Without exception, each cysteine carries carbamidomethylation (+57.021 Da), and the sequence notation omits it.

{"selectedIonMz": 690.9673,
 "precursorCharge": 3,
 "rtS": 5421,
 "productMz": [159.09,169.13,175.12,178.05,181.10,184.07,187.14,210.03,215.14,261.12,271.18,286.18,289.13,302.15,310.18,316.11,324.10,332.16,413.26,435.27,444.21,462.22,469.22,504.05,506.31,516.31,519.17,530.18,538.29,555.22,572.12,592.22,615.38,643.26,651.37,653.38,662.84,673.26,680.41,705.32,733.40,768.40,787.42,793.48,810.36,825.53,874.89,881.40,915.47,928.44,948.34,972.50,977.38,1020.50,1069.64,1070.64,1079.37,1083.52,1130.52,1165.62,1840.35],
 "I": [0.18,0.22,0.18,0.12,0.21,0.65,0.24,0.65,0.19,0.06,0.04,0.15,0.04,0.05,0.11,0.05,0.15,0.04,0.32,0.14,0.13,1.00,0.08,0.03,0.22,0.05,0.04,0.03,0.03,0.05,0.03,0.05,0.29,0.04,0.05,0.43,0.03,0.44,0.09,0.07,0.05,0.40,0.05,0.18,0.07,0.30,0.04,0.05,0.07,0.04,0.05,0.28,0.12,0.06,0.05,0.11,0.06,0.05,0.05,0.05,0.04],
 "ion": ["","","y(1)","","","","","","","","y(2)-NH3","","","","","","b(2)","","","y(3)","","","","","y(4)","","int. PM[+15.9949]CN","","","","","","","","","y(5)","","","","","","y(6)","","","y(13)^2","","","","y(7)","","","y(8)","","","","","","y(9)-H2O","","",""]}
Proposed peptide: YCKPM[+15.9949]CNEGFDFAFLR
Confidence: 99%
PTMs: oxidation on M5
Precursor mass error: +0.1 ppm
Matched intensity: 22%
Backbone bonds with an ion: 9 of 15
Protein match: Uncharacterized protein si:ch1073-126c3.2 (si:ch1073-126c3.2, A0A1S3SDM0)
Location: 119-134
Neutral mass: 2069.880 Da

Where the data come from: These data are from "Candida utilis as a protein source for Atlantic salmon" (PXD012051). The sample comes from Salmo salar. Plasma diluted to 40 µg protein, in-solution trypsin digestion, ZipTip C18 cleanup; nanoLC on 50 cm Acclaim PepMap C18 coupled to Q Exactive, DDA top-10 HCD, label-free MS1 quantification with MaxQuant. Sample conditions: material: blood plasma. The digest was prepared with trypsin. Note that the instrument was Q Exactive.